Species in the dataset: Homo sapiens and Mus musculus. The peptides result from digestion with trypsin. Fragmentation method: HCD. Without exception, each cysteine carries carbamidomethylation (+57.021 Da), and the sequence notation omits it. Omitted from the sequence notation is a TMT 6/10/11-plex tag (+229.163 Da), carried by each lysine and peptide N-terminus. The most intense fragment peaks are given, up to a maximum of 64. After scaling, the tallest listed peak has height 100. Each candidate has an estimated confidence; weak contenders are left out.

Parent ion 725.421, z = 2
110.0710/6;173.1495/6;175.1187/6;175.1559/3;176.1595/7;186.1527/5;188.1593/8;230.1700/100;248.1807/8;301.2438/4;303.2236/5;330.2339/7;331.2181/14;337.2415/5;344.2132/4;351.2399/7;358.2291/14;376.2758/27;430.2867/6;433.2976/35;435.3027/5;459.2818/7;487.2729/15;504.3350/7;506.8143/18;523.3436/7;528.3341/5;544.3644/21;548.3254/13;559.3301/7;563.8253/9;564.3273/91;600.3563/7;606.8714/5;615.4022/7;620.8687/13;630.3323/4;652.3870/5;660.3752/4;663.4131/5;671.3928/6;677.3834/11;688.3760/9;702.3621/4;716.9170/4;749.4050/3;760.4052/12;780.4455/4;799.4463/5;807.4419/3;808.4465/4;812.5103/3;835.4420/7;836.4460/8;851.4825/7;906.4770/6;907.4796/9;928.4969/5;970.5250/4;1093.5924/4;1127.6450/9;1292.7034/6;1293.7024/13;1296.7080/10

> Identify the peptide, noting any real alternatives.
TVEEFAPAK
How sure: 99%

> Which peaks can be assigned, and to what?
intact tag at 230.1700; a1 at 303.2236; b1 at 331.2181; y1 at 376.2758; b2 at 430.2867; y3 at 544.3644; b3 at 559.3301; y4 at 615.4022; a4 at 660.3752; b4 at 688.3760; a5 at 807.4419; b5 at 835.4420; b6 at 906.4770